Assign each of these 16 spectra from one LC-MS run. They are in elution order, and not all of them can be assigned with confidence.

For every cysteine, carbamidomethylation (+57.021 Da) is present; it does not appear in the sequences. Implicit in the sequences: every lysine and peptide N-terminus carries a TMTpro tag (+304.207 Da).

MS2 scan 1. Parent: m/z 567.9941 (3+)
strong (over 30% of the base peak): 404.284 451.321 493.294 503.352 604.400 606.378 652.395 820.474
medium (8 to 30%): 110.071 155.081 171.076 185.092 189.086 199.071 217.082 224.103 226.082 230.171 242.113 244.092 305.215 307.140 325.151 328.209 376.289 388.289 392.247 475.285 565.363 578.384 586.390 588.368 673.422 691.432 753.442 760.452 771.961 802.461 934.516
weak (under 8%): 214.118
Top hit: STLPGSTTSNK as its M+1 isotope
ID confidence: 0.99
Other possibilities: none close
Matched intensity: 46%
What each peak is: b3 = 606.378; b2 = 493.294; y1 = 451.321; y3 = 652.395; tag ion = 305.215; y2 = 565.363; a3 = 578.384; internal-PGS-H2O = 224.103; b3-H2O = 588.368; b5 = 760.452; b1 = 392.247; b2-H2O = 475.285; internal-PGS = 242.113; y4 = 753.442

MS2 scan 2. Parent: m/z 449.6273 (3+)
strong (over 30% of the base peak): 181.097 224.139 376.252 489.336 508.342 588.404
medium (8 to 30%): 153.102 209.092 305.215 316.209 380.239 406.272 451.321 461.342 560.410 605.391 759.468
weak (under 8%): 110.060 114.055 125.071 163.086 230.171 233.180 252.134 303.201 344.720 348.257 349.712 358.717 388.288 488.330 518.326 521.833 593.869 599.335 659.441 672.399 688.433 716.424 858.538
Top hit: ALVAT(-h2o)PGK
ID confidence: 0.90
Other possibilities: none close
Matched intensity: 77%
What each peak is: b2 = 489.336; y2 = 508.342; b1 = 376.252; b3 = 588.404; internal-T(-h2o)P = 181.097; y5 = 759.468; y1 = 451.321; y5++ = 380.239; a2 = 461.342; y3 = 605.391; a3 = 560.410; tag ion = 305.215; internal-T(-h2o)P-CO = 153.102; b4 = 659.441; y3++ = 303.201; a1 = 348.257; internal-AT(-h2o)P = 252.134; y4++ = 344.720; y6 = 858.538; y4 = 688.433; internal-T(-h2o)P-H2O = 163.086

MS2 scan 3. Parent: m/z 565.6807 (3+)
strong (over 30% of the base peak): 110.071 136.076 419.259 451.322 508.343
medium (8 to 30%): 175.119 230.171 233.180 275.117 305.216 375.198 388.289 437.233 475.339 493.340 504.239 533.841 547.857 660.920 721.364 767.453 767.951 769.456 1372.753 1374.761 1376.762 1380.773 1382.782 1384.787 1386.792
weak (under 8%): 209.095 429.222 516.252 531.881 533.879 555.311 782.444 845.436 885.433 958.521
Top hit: KLVIEEAER
ID confidence: 0.90
Other possibilities: none close
Matched intensity: 14%; Peptide ends: one end was not made by the enzyme
What each peak is: y1 = 175.119; tag ion = 305.216; y3 = 375.198; b3++ = 475.339; b6++ = 660.920; y4 = 504.239; y7 = 845.436; b4++ = 531.881; y8 = 958.521

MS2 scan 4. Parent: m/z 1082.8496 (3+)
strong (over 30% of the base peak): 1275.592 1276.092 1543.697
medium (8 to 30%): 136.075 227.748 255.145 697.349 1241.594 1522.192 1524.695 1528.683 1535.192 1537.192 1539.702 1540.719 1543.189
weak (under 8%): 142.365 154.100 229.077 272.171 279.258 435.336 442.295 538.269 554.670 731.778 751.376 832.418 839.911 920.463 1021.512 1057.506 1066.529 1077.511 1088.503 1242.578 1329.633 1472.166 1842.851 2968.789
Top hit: GGYDGYRPSFSNTPNSGYTQSQFSAPR as its M+1 isotope
ID confidence: 0.25
Other possibilities: GGYDGYRPSFSNTPN(deam)SGYTQSQFSAPR, 0.15; GGYDGYRPSFSN(deam)TPNSGYTQSQFSAPR, 0.15
What each peak is for the first candidate: b4 = 697.349; y2-NH3 = 255.145; y14 = 1539.702; Y immonium = 136.075; y11 = 1241.594; y2 = 272.171; y9 = 1021.512; y8 = 920.463

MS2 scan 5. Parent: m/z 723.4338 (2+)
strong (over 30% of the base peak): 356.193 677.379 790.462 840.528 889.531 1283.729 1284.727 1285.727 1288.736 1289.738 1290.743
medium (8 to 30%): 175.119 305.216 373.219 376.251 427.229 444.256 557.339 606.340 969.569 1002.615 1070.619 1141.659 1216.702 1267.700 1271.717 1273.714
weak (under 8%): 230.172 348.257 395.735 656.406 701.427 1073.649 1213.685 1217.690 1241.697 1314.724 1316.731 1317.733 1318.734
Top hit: ATQ(deam)ALVLAPTR
ID confidence: 0.99
Other possibilities: none close
Matched intensity: 38%
What each peak is: b5 = 790.462; b4 = 677.379; y3-NH3 = 356.193; b6 = 889.531; y8 = 840.528; y1 = 175.119; y10 = 1070.619; y3 = 373.219; b3 = 606.340; b1 = 376.251; y4 = 444.256; b7 = 1002.615; y9 = 969.569; tag ion = 305.216; y4-NH3 = 427.229; y5 = 557.339; b8 = 1073.649; a1 = 348.257; y6 = 656.406

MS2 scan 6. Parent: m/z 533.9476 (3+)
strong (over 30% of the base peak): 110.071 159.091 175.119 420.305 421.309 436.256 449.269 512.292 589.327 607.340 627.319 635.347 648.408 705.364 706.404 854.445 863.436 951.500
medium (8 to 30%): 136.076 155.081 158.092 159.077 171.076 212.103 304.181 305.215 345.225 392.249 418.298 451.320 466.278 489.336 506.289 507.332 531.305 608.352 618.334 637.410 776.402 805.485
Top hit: SGWTSASSWAVR as its M+1 isotope
ID confidence: 0.99
Other possibilities: none close
Matched intensity: 34%
What each peak is: W immonium = 159.091; y1 = 175.119; y6 = 705.364; b2 = 449.269; b3 = 635.347; y8 = 863.436; tag ion = 305.215; y7 = 776.402; y5 = 618.334; b1 = 392.249; y3 = 345.225; y4 = 531.305; y1-NH3 = 158.092

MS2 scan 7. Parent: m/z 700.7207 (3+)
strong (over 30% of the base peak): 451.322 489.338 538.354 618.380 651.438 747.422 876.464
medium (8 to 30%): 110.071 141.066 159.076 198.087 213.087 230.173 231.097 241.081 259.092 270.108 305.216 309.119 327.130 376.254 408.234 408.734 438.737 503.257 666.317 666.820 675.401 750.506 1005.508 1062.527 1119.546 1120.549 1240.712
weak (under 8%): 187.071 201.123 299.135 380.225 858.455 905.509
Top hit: ALEEEEGGTEVLSK as its M+1 isotope
ID confidence: 0.99
Other possibilities: none close
Matched intensity: 77%
What each peak is: y2 = 538.354; y3 = 651.438; b5 = 876.464; b4 = 747.422; b3 = 618.380; y1 = 451.322; b2 = 489.338; b6 = 1005.508; b1 = 376.254; y4 = 750.506; internal-EE = 259.092; b8 isotope = 1120.549; b7 = 1062.527; internal-EE-H2O = 241.081; internal-GT-H2O = 141.066; tag ion = 305.216; internal-TE = 231.097; internal-TE-H2O = 213.087; b8 = 1119.546; internal-GT = 159.076; internal-LS = 201.123; b5-H2O = 858.455; internal-EG = 187.071

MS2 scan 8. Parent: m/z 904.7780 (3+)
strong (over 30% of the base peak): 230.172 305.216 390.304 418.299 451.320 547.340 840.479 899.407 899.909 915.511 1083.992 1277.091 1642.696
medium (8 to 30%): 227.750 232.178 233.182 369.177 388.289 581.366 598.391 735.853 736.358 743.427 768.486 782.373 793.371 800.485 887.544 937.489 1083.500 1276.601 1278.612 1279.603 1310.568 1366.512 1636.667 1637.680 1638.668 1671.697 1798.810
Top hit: IEPGVDPDDTYNETPYEK and a sodium ion in place of a proton (+21.982 Da), position not fixed by the fragments
ID confidence: 0.90
Other possibilities: none close
What each peak is: b2 = 547.340; b1 = 418.299; y1 = 451.320; b6 = 915.511; tag ion = 305.216; a1 = 390.304; y4 = 840.479; y12++ = 899.407; y9++ isotope = 736.358; internal-PGVD = 369.177; y10++ = 793.371; y9++ = 735.853; b5 = 800.485; y16++ = 1083.500; y3 = 743.427

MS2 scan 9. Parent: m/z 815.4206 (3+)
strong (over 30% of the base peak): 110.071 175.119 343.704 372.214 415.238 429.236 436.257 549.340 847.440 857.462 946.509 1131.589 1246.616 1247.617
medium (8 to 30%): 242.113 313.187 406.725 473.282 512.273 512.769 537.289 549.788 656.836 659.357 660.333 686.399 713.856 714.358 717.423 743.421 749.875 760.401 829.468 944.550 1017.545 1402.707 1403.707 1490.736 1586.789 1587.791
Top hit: MIHGNPSGVDNAVSTWGGALR as its M+1 isotope
ID confidence: 0.99
Other possibilities: none close
Matched intensity: 87%
What each peak is: H immonium = 110.071; b5++ = 429.236; b2 = 549.340; y8 = 847.440; b1 = 436.257; b5 = 857.462; y12 isotope = 1247.617; y9 = 946.509; y1 = 175.119; b4++ = 372.214; b3++ = 343.704; y12 = 1246.616; y11 = 1131.589; y14 isotope = 1403.707; b3 = 686.399; y16 isotope = 1587.791; y10 = 1017.545; y5 = 473.282; y6 = 659.357; y14 = 1402.707; y7 = 760.401; b11++ isotope = 714.358; b7-NH3++ = 512.769; y16 = 1586.789; a5 = 829.468; b11++ = 713.856; b4 = 743.421; b8++ = 549.788; internal-PSG = 242.113; b10++ = 656.836; b7-H2O++ = 512.273

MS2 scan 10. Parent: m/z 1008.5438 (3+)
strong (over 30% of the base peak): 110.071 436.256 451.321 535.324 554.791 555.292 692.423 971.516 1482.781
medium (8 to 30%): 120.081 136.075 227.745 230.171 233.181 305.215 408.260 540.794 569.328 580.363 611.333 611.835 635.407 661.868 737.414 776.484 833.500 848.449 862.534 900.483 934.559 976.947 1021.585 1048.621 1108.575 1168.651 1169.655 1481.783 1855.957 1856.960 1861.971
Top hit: YTPAYAHLVTPAEEGAGGAGLGPSK as its M+1 isotope
ID confidence: 0.90
Other possibilities: none close
Matched intensity: 51%
What each peak is: H immonium = 110.071; b6 = 971.516; y1 = 451.321; b7++ isotope = 555.292; y4 = 692.423; b7++ = 554.791; tag ion = 305.215; Y immonium = 136.075; b8++ isotope = 611.835; b4 = 737.414; y3 = 635.407; b8++ = 611.333; y6 = 862.534; b5 = 900.483; b2 = 569.328; b7 = 1108.575

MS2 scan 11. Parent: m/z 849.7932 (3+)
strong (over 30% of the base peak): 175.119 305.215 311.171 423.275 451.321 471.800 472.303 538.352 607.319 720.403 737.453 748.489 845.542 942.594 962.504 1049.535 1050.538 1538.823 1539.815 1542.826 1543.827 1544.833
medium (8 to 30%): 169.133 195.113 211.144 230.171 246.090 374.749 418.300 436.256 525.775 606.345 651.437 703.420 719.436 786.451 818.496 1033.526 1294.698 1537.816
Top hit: MGNLQNSPVNMN(deam)PPPLSK
ID confidence: 0.35
Other possibilities: MGNLQNSPVN(deam)MNPPPLSK, 0.25; MGNLQNSPVNMNPPPLSK as its M+1 isotope, 0.25
What each peak is for the first candidate: y5++ = 423.275; y5 = 845.542; y4 = 748.489; y6 = 942.594; y1 = 451.321; y2 = 538.352; b3 = 607.319; y6++ isotope = 472.303; b4 = 720.403; b7 isotope = 1050.538; y6++ = 471.800; b7 = 1049.535; tag ion = 305.215; internal-PVN = 311.171; b6 = 962.504; y4++ = 374.749; internal-PP = 195.113; b1 = 436.256; y3 = 651.437; internal-NM = 246.090; internal-PL = 211.144

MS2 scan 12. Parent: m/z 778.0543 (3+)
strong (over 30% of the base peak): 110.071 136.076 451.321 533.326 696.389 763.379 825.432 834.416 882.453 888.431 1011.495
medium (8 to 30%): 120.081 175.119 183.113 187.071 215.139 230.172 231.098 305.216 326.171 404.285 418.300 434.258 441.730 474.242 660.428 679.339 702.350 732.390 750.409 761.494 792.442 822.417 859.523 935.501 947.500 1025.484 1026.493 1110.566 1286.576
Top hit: EVDDALVEMHWVEGQNR as its M+1 isotope
ID confidence: 0.99
Other possibilities: none close
Matched intensity: 39%
What each peak is: H immonium = 110.071; b5 = 834.416; b2 = 533.326; y7 = 888.431; b4 = 763.379; y1 = 175.119; b6 = 947.500; b1 = 434.258; tag ion = 305.216; y6 = 702.350; y4 = 474.242; y8 isotope = 1026.493; y8 = 1025.484

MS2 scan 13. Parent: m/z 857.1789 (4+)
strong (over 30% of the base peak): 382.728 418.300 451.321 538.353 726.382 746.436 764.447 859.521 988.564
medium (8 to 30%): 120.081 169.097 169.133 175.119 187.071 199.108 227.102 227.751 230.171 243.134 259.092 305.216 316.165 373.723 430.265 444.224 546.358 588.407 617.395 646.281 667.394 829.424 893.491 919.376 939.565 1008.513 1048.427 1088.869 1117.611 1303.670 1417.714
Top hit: LQAELEEGENPVPAFQSDGTDEPESK as its M+1 isotope
ID confidence: 0.98
Other possibilities: none close
Matched intensity: 82%
What each peak is: y4 = 764.447; b4 = 746.436; y2 = 538.353; b5 = 859.521; y1 = 451.321; y4++ = 382.728; b1 = 418.300; b6 = 988.564; y3 = 667.394; b3 = 617.395; internal-PA = 169.097; b2 = 546.358; b7 = 1117.611; internal-PAFQ = 444.224; b10 = 1417.714; tag ion = 305.216; F immonium = 120.081; internal-EP-CO = 199.108; internal-PAF = 316.165; internal-EP = 227.102; y4-H2O++ = 373.723; b9 = 1303.670; y5 = 893.491; internal-EG = 187.071; internal-EL = 243.134; internal-PAFQSD = 646.281; internal-EE = 259.092; y6 = 1008.513

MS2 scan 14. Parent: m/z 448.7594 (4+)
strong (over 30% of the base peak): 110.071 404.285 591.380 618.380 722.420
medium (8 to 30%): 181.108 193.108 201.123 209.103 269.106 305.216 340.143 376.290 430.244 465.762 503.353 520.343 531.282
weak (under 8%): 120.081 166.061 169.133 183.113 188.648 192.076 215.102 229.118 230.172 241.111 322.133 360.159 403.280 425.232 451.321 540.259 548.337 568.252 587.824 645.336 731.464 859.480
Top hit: VVDLMAHMAS(-h2o)K
ID confidence: 0.90
Other possibilities: none close
Matched intensity: 89%
What each peak is: b1 = 404.285; H immonium = 110.071; y3 = 591.380; y4 = 722.420; b3 = 618.380; a1 = 376.290; internal-AH = 209.103; internal-MAH = 340.143; tag ion = 305.216; y5++ = 430.244; b2 = 503.353; internal-DL-CO = 201.123; y2 = 520.343; y7++ = 531.282; internal-AH-CO = 181.108; internal-HM = 269.106; y6++ = 465.762; internal-DL = 229.118; y1 = 451.321; y5 = 859.480; internal-VD = 215.102; y9++ = 645.336; b4 = 731.464; y8++ = 587.824; internal-HM-CO = 241.111; internal-DLM = 360.159

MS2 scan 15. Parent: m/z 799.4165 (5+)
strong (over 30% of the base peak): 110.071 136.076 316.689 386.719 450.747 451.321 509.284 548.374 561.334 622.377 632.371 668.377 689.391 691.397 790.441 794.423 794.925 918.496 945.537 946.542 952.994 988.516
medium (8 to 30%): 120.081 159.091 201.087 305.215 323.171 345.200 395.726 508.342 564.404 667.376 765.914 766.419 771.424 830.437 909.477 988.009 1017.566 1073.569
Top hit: GAQAGTQVEEAEAEAVAVASGTAGGDDGGASGRPLPK as its M+3 isotope
ID confidence: 0.90
Other possibilities: none close
Matched intensity: 44%
What each peak is: y14++ isotope = 794.925; y1 = 451.321; b3 = 561.334; y14++ = 794.423; y2 = 548.374; b4 = 632.371; b7 = 918.496; y19++ isotope = 988.516; b6 = 790.441; b5 = 689.391; y10++ = 622.377; y13++ isotope = 766.419; y19++ = 988.009; tag ion = 305.215; b8 = 1017.566; y13++ = 765.914

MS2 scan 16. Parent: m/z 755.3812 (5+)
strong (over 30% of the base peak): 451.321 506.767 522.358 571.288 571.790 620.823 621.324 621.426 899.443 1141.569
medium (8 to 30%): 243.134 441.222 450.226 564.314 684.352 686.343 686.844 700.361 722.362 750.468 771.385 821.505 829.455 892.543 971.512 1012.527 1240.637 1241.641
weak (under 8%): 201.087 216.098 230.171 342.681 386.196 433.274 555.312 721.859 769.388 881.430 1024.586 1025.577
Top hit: GAMPPAPVPAGTPAPPGPATMM(ox)PDGTLGLTPPTTER as its M+1 isotope
ID confidence: 0.30
Other possibilities: GAMPPAPVPAGTPAPPGPATM(ox)MPDGTLGLTPPTTER as its M+1 isotope, 0.25
What each peak is for the first candidate: b3 = 564.314; y6 = 700.361; b6 = 829.455; y9 = 971.512; b8 = 1025.577; b2 = 433.274

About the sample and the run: Derived from Homo sapiens. Conditions of this sample: material: cells. Peptides were produced with trypsin as the protease. Fragmentation was carried out by HCD.